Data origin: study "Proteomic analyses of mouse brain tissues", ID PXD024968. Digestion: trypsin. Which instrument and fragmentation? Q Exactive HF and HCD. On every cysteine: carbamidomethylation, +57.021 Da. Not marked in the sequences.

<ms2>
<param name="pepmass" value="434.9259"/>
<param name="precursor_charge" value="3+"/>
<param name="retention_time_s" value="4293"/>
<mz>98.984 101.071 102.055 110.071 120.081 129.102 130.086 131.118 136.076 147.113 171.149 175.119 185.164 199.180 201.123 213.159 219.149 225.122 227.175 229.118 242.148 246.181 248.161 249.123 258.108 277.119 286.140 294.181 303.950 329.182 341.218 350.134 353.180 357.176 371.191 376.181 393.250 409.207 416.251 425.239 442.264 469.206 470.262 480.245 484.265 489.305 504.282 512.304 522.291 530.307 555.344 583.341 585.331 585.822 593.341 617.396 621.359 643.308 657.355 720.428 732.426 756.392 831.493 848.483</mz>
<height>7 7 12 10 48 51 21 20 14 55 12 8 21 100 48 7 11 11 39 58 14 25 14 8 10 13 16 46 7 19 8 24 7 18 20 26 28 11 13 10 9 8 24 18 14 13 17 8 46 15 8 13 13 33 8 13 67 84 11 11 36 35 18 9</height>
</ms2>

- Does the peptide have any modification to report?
  No reportable modification.

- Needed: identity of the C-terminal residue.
  K (lysine).

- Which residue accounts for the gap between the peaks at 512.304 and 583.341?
  For a gap of 71.037, the match is alanine (A), with residue mass 71.037.

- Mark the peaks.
  147.113	y1 +K
246.181	y2 +V
393.250	y3 +F
522.291	y4 +E
621.359	y5 +V
720.428	y6 +V
848.483	y8 +GA
227.175	b2 +LI
512.304	b5 +VEG
583.341	b6 +A
129.102	y1-H2O
130.086	y1-NH3
504.282	y4-H2O
199.180	a2
258.108	int EGA
286.140	int VEG
357.176	int VEGA
102.055	immonium E
120.081	immonium F

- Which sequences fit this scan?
  LIVEGAVVEFVK
How sure: 0.99
Other possibilities: none in contention
Probable co-eluting peptide: ILYADFK, 2+, precursor 435.24. Ions: y2 294.181, y3 409.207, y4 480.245, y5 643.308, y6 756.392